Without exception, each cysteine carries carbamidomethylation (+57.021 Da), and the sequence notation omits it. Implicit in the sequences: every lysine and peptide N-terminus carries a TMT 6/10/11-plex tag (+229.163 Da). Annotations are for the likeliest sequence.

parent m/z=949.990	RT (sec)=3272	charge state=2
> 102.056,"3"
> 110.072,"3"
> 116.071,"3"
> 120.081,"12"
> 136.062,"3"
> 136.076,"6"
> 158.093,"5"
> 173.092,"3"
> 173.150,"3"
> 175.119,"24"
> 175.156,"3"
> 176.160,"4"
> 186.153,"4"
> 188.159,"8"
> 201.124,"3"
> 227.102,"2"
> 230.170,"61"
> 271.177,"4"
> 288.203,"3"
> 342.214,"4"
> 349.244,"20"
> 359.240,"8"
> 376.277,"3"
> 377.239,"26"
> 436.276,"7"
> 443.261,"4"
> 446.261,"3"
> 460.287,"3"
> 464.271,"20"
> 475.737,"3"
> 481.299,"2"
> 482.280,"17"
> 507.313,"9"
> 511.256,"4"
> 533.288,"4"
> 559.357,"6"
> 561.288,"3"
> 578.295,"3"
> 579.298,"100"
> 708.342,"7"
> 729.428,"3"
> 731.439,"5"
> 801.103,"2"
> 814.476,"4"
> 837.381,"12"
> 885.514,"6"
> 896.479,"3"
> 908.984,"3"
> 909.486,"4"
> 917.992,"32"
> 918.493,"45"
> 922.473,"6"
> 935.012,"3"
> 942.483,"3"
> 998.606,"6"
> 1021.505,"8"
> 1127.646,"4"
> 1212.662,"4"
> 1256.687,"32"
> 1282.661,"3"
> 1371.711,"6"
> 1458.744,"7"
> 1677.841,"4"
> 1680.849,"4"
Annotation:
102.056: Imm-E
120.081: Imm-F
158.093: y1-NH3
173.092: int(AT)
175.119: y1
201.124: int(TV)
230.170: intact tag
271.177: y2-NH3
288.203: y2
342.214: y3-NH3
349.244: a1
359.240: y3
377.239: b1
436.276: a2
443.261: y4-NH3
446.261: b2-H2O
460.287: y4
464.271: b2
559.357: y5
561.288: b3-H2O
579.298: b3
708.342: b4
731.439: y7
814.476: y8-CH4SO
837.381: b5
885.514: y9-CH4SO
917.992: precursor-CH4SO++
918.493: precursor-CH4SO++ iso1
998.606: y10-CH4SO
1021.505: b7
1127.646: y11-CH4SO
1256.687: y12-CH4SO
1371.711: y13-CH4SO
1458.744: y14-CH4SO
Matches:
- FSN(+0.98)EEIAM(+15.99)ATVTALR, 99%
Calculated monoisotopic mass: 1897.9658 Da | Intensity explained: 80% | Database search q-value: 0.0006 | Precursor neutral mass: 1897.965 Da | Order not shown by the fragments: I6-A7, A9-T10

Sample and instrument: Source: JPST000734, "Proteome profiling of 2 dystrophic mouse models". The sample material stems from Mus musculus. Conditions of this sample: strain: C57BL/6 background; material: tibialis anterior muscle; health: mixed: healthy and Duchenne muscular dystrophy models; multiplexed genotypes: wild type, mdx, mdx52 (3 mice each); fraction: IEF fraction 09. Proteolytic enzyme: trypsin. Spectra were recorded on Q Exactive using HCD fragmentation.